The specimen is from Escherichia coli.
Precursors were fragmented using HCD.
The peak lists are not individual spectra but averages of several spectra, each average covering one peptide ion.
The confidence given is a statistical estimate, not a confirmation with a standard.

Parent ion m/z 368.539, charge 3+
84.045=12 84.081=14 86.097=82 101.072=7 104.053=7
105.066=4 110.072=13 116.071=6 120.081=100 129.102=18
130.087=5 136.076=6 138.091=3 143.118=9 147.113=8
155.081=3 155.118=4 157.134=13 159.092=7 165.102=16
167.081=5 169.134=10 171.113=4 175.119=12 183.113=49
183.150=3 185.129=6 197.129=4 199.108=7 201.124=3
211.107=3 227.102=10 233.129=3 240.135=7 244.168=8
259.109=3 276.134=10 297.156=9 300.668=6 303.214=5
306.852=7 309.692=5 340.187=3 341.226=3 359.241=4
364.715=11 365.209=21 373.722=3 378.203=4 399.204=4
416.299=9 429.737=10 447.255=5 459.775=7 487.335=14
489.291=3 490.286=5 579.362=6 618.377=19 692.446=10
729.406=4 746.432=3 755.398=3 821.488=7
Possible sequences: {"E[Glu->pyro-Glu]VFQMALRK": "firm, 99%"}
Modifications: cyclisation to pyroglutamate on E1
Monoisotopic mass: 1102.5957 Da
Cleavages seen: 7 of 8
From protein: Spermidine/putrescine-binding periplasmic protein (potD, P0AFK9)
Residues whose order the peaks leave open: E1-V2
Peak identities:
147.113 y1 +K
303.214 y2 +R
416.299 y3 +L
487.335 y4 +A
618.377 y5 +M
309.692 y5(2+)
746.432 y6 +Q
373.722 y6(2+)
447.255 y7(2+) +F
211.107 b2 +E[Glu->pyro-Glu]V
129.102 y1-H2O
130.087 y1-NH3
729.406 y6-NH3
365.209 y6-NH3(2+)
84.045 a1
183.113 a2
157.134 internal AL-CO
185.129 internal AL
276.134 internal FQ
341.226 internal ALR
84.081 Imm-K-NH3
86.097 Imm-L/I
101.072 Imm-Q
104.053 Imm-M
120.081 Imm-F